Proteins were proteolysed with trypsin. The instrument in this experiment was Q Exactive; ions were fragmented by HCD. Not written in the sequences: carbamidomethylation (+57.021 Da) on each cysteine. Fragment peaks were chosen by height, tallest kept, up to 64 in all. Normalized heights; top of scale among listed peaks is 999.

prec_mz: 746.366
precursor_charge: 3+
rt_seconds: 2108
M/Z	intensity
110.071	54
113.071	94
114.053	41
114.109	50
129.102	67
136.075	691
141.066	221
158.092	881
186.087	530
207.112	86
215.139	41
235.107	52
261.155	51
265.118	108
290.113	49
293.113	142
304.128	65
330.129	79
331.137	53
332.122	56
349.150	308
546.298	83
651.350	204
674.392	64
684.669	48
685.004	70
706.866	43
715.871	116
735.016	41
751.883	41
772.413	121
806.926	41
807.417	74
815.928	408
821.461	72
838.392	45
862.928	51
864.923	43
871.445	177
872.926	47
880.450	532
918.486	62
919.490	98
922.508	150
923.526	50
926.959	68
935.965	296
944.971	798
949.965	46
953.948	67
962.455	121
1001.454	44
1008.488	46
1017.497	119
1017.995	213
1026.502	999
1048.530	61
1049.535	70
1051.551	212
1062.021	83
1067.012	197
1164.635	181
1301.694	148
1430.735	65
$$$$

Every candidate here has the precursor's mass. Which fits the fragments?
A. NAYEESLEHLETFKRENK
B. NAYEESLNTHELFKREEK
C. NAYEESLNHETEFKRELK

Pick A, NAYEESLEHLETFKRENK.

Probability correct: 99%
Assignments:
110.07 → immonium H
129.10 → y1-H2O
136.08 → immonium Y
158.09 → a2
186.09 → b2
207.11 → internal AY-CO
235.11 → internal AY
261.16 → y2
265.12 → internal YE-CO
293.11 → internal YE
331.14 → b3-H2O
332.12 → b3-NH3
349.15 → b3
546.30 → y4
651.35 → y10 2+
674.39 → y5
684.67 → y16 3+
685.00 → y16 3+ M+1
706.87 → y11-H2O 2+
715.87 → y11 2+
772.41 → y12 2+
806.93 → y13-H2O 2+
807.42 → y13-NH3 2+
815.93 → y13 2+
821.46 → y6
871.45 → y14-H2O 2+
880.45 → y14 2+
922.51 → y7
935.97 → y15-H2O 2+
944.97 → y15 2+
1017.50 → y16-H2O 2+
1018.00 → y16-NH3 2+
1026.50 → y16 2+
1051.55 → y8
1062.02 → y17 2+
1164.64 → y9
1301.69 → y10
1430.74 → y11